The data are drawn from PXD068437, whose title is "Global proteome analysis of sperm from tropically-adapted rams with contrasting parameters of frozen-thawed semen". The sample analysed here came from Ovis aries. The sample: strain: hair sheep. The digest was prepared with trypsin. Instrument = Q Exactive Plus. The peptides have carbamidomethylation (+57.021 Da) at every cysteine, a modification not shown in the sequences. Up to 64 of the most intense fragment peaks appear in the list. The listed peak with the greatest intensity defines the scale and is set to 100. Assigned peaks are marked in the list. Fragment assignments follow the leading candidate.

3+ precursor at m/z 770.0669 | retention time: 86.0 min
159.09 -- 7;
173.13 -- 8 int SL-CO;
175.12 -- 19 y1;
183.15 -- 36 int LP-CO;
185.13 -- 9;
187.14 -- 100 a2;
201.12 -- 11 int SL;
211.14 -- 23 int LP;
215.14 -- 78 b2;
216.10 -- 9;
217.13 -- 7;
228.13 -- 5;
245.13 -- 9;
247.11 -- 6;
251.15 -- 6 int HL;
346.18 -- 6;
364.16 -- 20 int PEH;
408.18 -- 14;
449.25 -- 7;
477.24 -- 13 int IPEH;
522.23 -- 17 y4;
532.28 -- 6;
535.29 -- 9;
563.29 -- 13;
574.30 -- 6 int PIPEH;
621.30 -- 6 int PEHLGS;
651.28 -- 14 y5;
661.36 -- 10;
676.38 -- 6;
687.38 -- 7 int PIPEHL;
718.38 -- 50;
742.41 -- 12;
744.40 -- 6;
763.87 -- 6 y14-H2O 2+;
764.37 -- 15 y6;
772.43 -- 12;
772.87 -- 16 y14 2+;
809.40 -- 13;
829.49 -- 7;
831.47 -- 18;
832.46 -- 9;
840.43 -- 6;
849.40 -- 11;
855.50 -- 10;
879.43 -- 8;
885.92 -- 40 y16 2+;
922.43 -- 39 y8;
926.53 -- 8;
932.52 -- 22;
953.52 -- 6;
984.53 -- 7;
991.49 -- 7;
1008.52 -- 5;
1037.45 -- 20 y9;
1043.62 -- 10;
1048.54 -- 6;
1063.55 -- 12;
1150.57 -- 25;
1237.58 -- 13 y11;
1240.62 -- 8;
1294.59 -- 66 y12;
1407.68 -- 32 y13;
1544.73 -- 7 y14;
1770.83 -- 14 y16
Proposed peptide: TLLPIPEHLGSLDGTLESMER, confident
Molecular formula: C100H166N26O34S
Calculated mass: 2307.1780 Da
Precursor error: +0.4 ppm